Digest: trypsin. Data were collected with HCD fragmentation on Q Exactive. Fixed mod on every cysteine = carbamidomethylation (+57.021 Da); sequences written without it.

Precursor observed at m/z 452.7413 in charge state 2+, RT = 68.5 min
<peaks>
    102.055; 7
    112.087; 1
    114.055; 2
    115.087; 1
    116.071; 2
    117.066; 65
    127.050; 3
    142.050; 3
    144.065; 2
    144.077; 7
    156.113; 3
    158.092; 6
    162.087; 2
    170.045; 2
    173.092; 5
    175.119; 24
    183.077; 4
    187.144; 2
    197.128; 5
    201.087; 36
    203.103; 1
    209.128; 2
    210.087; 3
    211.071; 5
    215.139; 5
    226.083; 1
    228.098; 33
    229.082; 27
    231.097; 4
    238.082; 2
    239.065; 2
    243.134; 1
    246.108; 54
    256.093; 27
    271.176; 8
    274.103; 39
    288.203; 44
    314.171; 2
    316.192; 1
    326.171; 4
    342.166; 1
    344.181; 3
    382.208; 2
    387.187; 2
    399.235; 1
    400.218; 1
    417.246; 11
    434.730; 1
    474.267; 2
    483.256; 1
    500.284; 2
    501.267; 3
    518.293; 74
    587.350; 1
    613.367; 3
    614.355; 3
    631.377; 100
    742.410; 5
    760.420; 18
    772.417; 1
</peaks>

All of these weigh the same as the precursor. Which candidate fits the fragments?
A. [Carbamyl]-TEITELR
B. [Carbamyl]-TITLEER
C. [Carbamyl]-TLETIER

Best fit: A
How many b and y ions match? 9 for A, 2 for B and 5 for C.

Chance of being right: 85%
Interpreted peaks: [(102.055, "Imm-E"), (112.087, "Imm-R-NH3"), (117.066, "a1"), (158.092, "y1-NH3"), (175.119, "y1"), (187.144, "int. IT-CO"), (197.128, "int. IT-H2O"), (203.103, "int. TE-CO"), (215.139, "int. IT"), (231.097, "int. TE"), (243.134, "int. EI"), (246.108, "a2"), (256.093, "b2-H2O"), (271.176, "y2-NH3"), (274.103, "b2"), (288.203, "y2"), (316.192, "y5 2+"), (326.171, "int. EIT-H2O"), (344.181, "int. EIT"), (387.187, "b3"), (399.235, "y3-H2O"), (400.218, "y3-NH3"), (417.246, "y3"), (500.284, "y4-H2O"), (501.267, "y4-NH3"), (518.293, "y4"), (613.367, "y5-H2O"), (614.355, "y5-NH3"), (631.377, "y5"), (742.410, "y6-H2O"), (760.420, "y6")]